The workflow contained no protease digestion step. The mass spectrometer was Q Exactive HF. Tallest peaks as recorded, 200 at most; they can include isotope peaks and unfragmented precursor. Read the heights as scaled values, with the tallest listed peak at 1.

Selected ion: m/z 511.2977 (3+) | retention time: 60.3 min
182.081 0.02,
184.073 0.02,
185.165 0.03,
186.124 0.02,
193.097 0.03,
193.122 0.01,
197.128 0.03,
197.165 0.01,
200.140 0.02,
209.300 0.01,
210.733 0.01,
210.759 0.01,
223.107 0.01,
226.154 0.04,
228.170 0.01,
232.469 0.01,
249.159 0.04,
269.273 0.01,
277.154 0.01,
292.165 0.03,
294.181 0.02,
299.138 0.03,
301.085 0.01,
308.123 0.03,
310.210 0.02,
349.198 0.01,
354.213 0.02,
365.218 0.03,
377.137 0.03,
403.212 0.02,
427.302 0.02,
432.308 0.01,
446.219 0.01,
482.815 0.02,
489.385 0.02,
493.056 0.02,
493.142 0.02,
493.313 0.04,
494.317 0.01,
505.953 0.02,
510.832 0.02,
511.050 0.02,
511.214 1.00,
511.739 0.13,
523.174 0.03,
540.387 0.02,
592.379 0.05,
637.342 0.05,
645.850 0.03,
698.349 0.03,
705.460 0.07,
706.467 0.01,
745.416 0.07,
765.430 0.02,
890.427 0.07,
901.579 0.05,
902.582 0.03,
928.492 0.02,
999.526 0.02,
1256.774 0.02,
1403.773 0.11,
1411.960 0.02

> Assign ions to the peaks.
182.081 (y1); 294.181 (b5-NH3 2+); 637.342 (y4); 645.850 (y9 2+); 765.430 (y5); 928.492 (y6); 999.526 (y7); 1403.773 (y10)

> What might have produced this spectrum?
KIYKAYKWLRY
Match probability: 99%

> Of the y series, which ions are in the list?
y1, y4, y5, y6, y7, y9 and y10.

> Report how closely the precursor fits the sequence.
Theory gives m/z 511.2976; the error is then +0.1 ppm.